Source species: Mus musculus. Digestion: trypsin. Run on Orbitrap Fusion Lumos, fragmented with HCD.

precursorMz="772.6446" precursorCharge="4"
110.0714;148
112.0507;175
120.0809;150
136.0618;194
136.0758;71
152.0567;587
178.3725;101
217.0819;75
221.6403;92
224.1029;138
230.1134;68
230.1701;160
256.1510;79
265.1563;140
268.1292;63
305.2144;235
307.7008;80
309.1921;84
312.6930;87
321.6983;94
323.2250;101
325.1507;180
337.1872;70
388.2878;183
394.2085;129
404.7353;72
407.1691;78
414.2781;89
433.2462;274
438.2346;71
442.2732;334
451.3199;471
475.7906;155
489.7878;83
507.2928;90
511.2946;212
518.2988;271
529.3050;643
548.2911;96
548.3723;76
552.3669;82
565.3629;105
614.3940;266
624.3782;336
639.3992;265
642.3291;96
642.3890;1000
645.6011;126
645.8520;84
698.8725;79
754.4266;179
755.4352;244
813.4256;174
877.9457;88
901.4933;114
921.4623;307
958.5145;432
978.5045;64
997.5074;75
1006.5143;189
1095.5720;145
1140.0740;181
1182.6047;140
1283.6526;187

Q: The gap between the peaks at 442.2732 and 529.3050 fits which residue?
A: The gap amounts to 87.0318; the matching residue is serine (S) at residue mass 87.0320.

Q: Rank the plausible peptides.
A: (tmtpro)-HSLPS(ph)GLGLSETQITSHGFDSTK(tmtpro)
Confidence: 0.99
Other candidates: n/a

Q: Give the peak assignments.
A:
451.3199  y1 +K(tmtpro)
552.3669  y2 +T
639.3992  y3 +S
754.4266  y4 +D
901.4933  y5 +F
958.5145  y6 +G
1095.5720  y7 +H
548.2911  y7(2+)
1182.6047  y8 +S
1283.6526  y9 +T
642.3291  y9(2+)
698.8725  y10(2+) +I
813.4256  y12(2+) +TQ
877.9457  y13(2+) +E
921.4623  y14(2+) +S
1006.5143  y16(2+) +GL
442.2732  b1 +(tmtpro)-H
221.6403  b1(2+)
529.3050  b2 +S
265.1563  b2(2+)
642.3890  b3 +L
321.6983  b3(2+)
997.5074  y16-18(2+)
511.2946  b2-18
256.1510  b2-18(2+)
624.3782  b3-18
312.6930  b3-18(2+)
404.7353  b5-98(2+)
433.2462  b6-98(2+)
489.7878  b7-98(2+)
518.2988  b8-98(2+)
414.2781  a1
614.3940  a3
217.0819  int. SE
230.1134  int. TQ
110.0714  immonium H
120.0809  immonium F
305.2144  intact tag

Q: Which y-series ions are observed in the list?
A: y1, y2, y3, y4, y5, y6, y7, y8, y9, y10, y12, y13, y14 and y16.